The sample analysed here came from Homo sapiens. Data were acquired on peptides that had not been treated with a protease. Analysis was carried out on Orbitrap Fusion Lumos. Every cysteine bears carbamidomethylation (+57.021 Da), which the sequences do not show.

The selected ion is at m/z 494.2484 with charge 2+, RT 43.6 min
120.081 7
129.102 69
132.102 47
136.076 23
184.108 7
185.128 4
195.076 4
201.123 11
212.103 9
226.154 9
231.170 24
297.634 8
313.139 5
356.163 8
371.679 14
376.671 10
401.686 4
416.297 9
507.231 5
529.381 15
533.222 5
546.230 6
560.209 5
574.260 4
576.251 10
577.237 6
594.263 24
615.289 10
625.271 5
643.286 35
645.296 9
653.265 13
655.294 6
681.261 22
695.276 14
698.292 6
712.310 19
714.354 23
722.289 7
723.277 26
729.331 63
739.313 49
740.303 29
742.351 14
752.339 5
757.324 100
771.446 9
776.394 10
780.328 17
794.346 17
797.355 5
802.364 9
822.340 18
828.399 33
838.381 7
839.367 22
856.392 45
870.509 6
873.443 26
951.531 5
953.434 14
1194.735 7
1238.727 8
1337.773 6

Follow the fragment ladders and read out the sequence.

Charge 2+ and m/z 494.2484 put the neutral mass of the precursor at 986.482 Da.

y ions in order from the C-terminus, measured from water plus a proton (19.018):
y1 132.102: +113.084 = L/I
y2 231.170: +99.068 = V
y(n) 776.394: +545.224 = a gap of unknown composition
y(n) 873.443: +97.049 = P
Last y -> MH+ (whole peptide): 114.05 = N

b series (read from the N-terminus; start 1.007, a proton):
b2 212.103: +211.096 = a mass that would fit N + P
b(n) 507.231: +295.128 = a gap of unknown composition
b(n) 594.263: +87.032 = S
b(n) 757.324: +163.061 = Y
b(n) 856.392: +99.068 = V
Last b ion to MH+ minus water: 113.09 = L/I

Together the steps give NP<295.128>SYVL, with each open stretch written as its mass. L stands for leucine or isoleucine, which have the same mass.

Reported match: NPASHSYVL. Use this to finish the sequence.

295.128 Da is ASH, whose residues add up to 295.128.
The peptide's calculated mass is 986.482 Da.

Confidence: 0.99
Peak labels:
y1	132.102
immonium Y	136.076
a2	184.108
b2-NH3	195.076
b2	212.103
y2	231.170
b6 2+	297.634
b5	507.231
b6-H2O	576.251
b6-NH3	577.237
b6	594.263
int(PASHSY)	643.286
a7	729.331
b7-H2O	739.313
b7-NH3	740.303
b7	757.324
y7	776.394
a8	828.399
b8-H2O	838.381
b8-NH3	839.367
b8	856.392
y8	873.443